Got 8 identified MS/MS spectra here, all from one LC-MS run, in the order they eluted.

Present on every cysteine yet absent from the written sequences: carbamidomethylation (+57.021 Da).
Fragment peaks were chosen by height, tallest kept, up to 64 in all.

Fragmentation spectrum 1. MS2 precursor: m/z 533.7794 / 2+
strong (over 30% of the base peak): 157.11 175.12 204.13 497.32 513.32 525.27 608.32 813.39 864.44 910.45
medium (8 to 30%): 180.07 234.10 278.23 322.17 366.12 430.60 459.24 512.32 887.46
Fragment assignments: {"157.11": "y_1-H2O", "175.12": "y_1", "459.24": "y_3", "525.27": "p-NH3(2+)", "608.32": "b_5", "813.39": "y_6", "910.45": "y_7"}
Possible sequences:
1. RPPQEHFR | very strong
Formula: C47H71N17O12
Matched intensity: 54%
From protein: RNA-binding protein 12B (RBM12B, Q8IXT5)
Residues the ladder does not order: P3-E5, H6-F7

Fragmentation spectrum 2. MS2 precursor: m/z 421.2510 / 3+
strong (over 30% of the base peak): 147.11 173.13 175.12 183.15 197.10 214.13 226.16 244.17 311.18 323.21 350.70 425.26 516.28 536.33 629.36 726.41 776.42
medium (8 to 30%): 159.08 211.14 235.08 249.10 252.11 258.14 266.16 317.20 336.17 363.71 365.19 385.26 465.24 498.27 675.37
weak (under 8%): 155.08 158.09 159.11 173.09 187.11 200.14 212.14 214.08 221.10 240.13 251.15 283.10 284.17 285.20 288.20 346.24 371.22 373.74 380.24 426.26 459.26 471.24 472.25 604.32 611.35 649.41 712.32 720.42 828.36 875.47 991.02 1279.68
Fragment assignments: {"147.11": "y_1", "159.08": "int(GT)", "183.15": "int(PL-CO)", "197.10": "b_2-NH3", "211.14": "int(PL)", "214.13": "b_2", "226.16": "y_2-H2O", "244.17": "y_2", "311.18": "b_3", "317.20": "b_6(2+)", "323.21": "int(PPK)", "363.71": "y_8(2+)", "373.74": "b_7(2+)", "459.26": "y_5", "498.27": "y_6-H2O", "516.28": "y_6", "536.33": "b_5", "611.35": "y_7-H2O", "629.36": "y_7", "726.41": "y_8"}
Possible sequences:
1. GRPPKPLGGGTPK | very strong
Formula: C56H96N18O15
Matched intensity: 64%
From protein: Sister chromatid cohesion protein PDS5 homolog B (PDS5B, Q9NTI5)
Residues the ladder does not order: G1-R2, P4-K5, G9-T11

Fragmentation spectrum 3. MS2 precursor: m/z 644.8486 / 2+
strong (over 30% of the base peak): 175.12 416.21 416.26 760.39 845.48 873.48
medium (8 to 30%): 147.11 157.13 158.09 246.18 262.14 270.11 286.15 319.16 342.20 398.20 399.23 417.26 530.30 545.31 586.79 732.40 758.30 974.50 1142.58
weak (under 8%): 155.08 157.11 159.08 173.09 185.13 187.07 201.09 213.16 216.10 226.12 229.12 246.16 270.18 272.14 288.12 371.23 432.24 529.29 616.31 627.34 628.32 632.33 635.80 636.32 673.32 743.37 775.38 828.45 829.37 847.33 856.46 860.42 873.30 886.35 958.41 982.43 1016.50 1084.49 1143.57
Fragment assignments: {"147.11": "y_1", "155.08": "int(PG)", "216.10": "int(SQ)", "262.14": "y_2", "270.11": "int(PGD)", "319.16": "y_3", "398.20": "y_4-H2O", "416.21": "y_4", "529.29": "y_5", "545.31": "b_5", "632.33": "b_6", "732.40": "a_7", "743.37": "b_7-NH3", "760.39": "b_7", "845.48": "a_8", "856.46": "b_8-NH3", "873.48": "b_8", "1142.58": "b_11"}
Possible sequences:
1. RSSTLSQLPGDK | very strong
Formula: C53H93N17O20
Matched intensity: 54%
From protein: C-Jun-amino-terminal kinase-interacting protein 4 (SPAG9, O60271)
Residues the ladder does not order: R1-L5

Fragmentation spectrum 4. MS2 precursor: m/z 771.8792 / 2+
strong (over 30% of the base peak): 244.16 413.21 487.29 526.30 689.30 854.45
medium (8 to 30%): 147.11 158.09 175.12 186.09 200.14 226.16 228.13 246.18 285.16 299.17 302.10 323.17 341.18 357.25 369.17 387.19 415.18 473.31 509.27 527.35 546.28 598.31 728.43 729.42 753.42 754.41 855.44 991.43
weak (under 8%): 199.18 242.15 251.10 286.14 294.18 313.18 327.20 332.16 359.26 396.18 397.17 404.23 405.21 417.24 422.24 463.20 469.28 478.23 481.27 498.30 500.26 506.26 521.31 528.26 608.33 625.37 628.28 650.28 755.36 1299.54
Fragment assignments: {"158.09": "y_1-NH3", "175.12": "y_1", "199.18": "a_2", "463.20": "y_3", "526.30": "b_5", "650.28": "y_11-NH3(2+)", "689.30": "y_5", "854.45": "b_8", "1299.54": "y_11-NH3"}
Possible sequences:
1. ILPMAGRDPECQR | strong
Formula: C63H107N21O20S2
Matched intensity: 21%
From protein: RNA polymerase-associated protein LEO1 (LEO1, Q8WVC0)
Residues the ladder does not order: I1-A5, G6-D8, P9-E10, C11-Q12

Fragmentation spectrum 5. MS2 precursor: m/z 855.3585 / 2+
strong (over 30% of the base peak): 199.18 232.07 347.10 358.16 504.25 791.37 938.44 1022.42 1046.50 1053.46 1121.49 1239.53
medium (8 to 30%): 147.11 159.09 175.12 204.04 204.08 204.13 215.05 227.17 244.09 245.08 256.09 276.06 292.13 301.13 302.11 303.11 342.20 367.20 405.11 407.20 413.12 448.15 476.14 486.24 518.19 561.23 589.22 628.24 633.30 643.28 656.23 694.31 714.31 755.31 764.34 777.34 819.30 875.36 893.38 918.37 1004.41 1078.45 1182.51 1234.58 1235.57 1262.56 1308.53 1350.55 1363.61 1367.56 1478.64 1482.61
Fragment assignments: {"147.11": "y_1", "204.08": "a_2", "204.13": "y_2", "232.07": "b_2", "342.20": "int(ELV)", "347.10": "b_3", "358.16": "int(DEL)", "367.20": "y_3", "405.11": "int(CDE)", "448.15": "a_4", "476.14": "b_4", "486.24": "y_4-H2O", "504.25": "y_4", "518.19": "int(CDEL)", "561.23": "a_5", "589.22": "b_5", "633.30": "y_5", "764.34": "y_6", "893.38": "y_7", "1004.41": "y_8-H2O", "1022.42": "y_8", "1121.49": "y_9", "1234.58": "y_10", "1363.61": "y_11", "1478.64": "y_12"}
Possible sequences:
1. ACDELVEEMEHYGK | very strong
Formula: C71H108N18O27S2
Matched intensity: 45%
From protein: Procollagen-lysine,2-oxoglutarate 5-dioxygenase 2 (PLOD2, O00469)
Residues the ladder does not order: A1-C2

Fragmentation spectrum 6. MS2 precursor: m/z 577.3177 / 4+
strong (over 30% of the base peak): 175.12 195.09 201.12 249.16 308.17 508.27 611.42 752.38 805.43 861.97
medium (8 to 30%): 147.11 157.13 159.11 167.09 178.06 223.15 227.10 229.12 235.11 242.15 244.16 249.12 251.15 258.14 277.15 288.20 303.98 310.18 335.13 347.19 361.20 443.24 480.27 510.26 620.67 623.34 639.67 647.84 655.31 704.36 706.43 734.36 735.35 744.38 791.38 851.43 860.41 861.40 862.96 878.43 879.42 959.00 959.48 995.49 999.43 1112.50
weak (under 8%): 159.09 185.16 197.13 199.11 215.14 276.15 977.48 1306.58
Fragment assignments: {"175.12": "y_1", "249.16": "a_2", "277.15": "b_2", "288.20": "y_2", "308.17": "int(IGH)", "611.42": "y_5", "620.67": "y_15(3+)", "639.67": "y_16(3+)", "647.84": "y_10(2+)", "805.43": "y_13(2+)", "861.97": "y_14(2+)", "959.00": "y_16(2+)"}
Possible sequences:
1. LYIGHLTTLCHDRDPLILR | very strong
Formula: C103H168N30O28S
Matched intensity: 32%
From protein: ELKS/Rab6-interacting/CAST family member 1 (ERC1, Q8IUD2)
Residues the ladder does not order: L1-Y2, T7-L9, C10-D14, P15-I17

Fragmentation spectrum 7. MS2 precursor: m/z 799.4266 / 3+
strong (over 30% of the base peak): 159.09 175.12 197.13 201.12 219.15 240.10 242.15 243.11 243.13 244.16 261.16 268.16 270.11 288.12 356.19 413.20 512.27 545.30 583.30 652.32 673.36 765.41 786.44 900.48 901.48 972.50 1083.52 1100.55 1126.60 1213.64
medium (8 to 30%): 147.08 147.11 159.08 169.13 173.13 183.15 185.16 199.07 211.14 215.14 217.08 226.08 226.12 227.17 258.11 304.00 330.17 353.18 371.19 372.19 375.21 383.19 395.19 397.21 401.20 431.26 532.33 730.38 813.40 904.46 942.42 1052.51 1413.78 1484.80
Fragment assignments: {"147.11": "y_1", "159.08": "b_2", "169.13": "int(PV-CO)", "173.13": "int(SI-CO)", "183.15": "int(LP-CO)", "197.13": "int(PV)", "199.07": "int(SE-H2O)", "201.12": "int(SI)", "211.14": "int(LP)", "215.14": "int(EL-CO)", "217.08": "int(SE)", "227.17": "int(IL)", "242.15": "int(LQ)", "243.11": "int(QN)", "243.13": "int(EL)", "261.16": "y_2", "270.11": "b_3-H2O", "288.12": "b_3", "330.17": "int(SEL)", "356.19": "int(LQN)", "383.19": "b_4-H2O", "401.20": "b_4", "413.20": "int(PVSE)", "431.26": "y_4", "512.27": "int(PVSEV)", "545.30": "y_5", "673.36": "y_6", "786.44": "y_7", "813.40": "b_8", "900.48": "y_17(2+)", "901.48": "y_8", "972.50": "y_9", "1052.51": "b_11-H2O", "1083.52": "y_10-NH3", "1100.55": "y_10", "1213.64": "y_11", "1413.78": "y_13", "1484.80": "y_14"}
Possible sequences:
1. ASELPVSEVASILQADLQNGLNK | very strong
Formula: C103H174N28O37
Matched intensity: 67%
From protein: Calcium-transporting ATPase type 2C member 1 (ATP2C1, P98194)
Residues the ladder does not order: A1-S2, P5-V6, S7-E8, S11-I12, G20-L21

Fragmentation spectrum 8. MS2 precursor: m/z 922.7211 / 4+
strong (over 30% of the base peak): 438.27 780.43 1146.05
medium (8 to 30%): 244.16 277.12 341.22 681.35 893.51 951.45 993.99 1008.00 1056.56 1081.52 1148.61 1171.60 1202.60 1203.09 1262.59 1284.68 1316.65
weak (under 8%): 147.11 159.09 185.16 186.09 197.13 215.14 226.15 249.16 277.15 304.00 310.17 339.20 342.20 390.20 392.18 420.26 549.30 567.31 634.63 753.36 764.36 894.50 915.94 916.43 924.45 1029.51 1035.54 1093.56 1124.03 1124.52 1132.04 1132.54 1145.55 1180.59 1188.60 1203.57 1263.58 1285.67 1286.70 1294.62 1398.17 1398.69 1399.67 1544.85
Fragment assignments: {"147.11": "y_1", "226.15": "y_2-H2O", "244.16": "y_2", "249.16": "int(YI-CO)", "277.12": "int(FE)", "277.15": "int(YI)", "341.22": "y_3", "342.20": "int(LLD)", "390.20": "b_8-NH3(2+)", "392.18": "int(LDY)", "420.26": "y_4-H2O", "438.27": "y_4", "549.30": "y_5-H2O", "567.31": "y_5", "634.63": "b_18(3+)", "681.35": "y_6", "753.36": "b_14(2+)", "764.36": "b_21(3+)", "780.43": "y_7", "893.51": "y_8", "915.94": "b_17(2+)", "951.45": "b_18(2+)", "1008.00": "b_19(2+)", "1056.56": "y_9", "1081.52": "b_20(2+)", "1146.05": "b_21(2+)", "1171.60": "y_10", "1202.60": "b_22(2+)", "1262.59": "b_12", "1284.68": "y_11", "1316.65": "b_24(2+)", "1398.17": "b_25(2+)"}
Possible sequences:
1. TPGRPLSSYGMDSRPPMAIFELLDYIVNEPPPK | very strong
Formula: C167H259N41O49S2
Matched intensity: 78%
From protein: Dual specificity mitogen-activated protein kinase kinase 1 (MAP2K1, Q02750)
Residues the ladder does not order: T1-D12, S13-R14, P15-M17

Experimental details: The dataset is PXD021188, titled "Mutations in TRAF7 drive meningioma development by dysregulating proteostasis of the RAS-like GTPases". Species sampled: Homo sapiens. Experimental condition: material: primary meningeal cells; extract: tryptic digest, total proteome. Peptides were produced with trypsin as the protease. The spectra were recorded on Q Exactive HF.